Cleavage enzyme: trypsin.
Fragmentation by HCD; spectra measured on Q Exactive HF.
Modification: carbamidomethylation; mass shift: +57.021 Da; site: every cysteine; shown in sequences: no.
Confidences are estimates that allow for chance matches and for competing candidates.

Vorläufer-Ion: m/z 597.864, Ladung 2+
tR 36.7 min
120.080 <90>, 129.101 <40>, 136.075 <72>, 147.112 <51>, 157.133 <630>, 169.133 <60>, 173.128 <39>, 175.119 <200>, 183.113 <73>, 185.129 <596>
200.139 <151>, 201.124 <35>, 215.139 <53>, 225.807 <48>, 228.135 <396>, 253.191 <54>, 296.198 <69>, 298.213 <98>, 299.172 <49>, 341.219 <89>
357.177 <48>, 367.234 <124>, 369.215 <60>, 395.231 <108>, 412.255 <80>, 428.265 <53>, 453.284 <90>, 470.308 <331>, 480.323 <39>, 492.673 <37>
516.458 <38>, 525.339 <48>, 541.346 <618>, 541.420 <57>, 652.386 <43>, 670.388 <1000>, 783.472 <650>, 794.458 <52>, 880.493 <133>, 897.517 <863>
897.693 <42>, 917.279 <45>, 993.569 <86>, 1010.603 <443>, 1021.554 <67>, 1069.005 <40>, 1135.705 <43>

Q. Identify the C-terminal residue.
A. R = arginine.

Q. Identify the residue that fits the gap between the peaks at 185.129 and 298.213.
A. Difference 113.084, in line with leucine or isoleucine (L/I) (residue mass 113.084).

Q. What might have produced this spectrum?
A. AILNLEAPVVR
ID confidence: high, 99%

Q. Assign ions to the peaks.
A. y6 670.388, y8 897.517, y7 783.472, a2 157.133, y5 541.346, b2 185.129, y9 1010.603, internal LN 228.135, y4 470.308, y1 175.119, internal LN-CO 200.139, y8-NH3 880.493, internal APVV 367.234, b4-NH3 395.231, b3 298.213, y4-NH3 453.284, internal ILN 341.219, y9-NH3 993.569, b4 412.255, internal PVV 296.198, b5 525.339, internal NLE 357.177

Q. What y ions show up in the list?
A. y1, y4, y5, y6, y7, y8 and y9.

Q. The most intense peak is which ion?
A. The peak at m/z 670.388 belongs to y6, i.e. the last 6 residues (EAPVVR), charge 1+.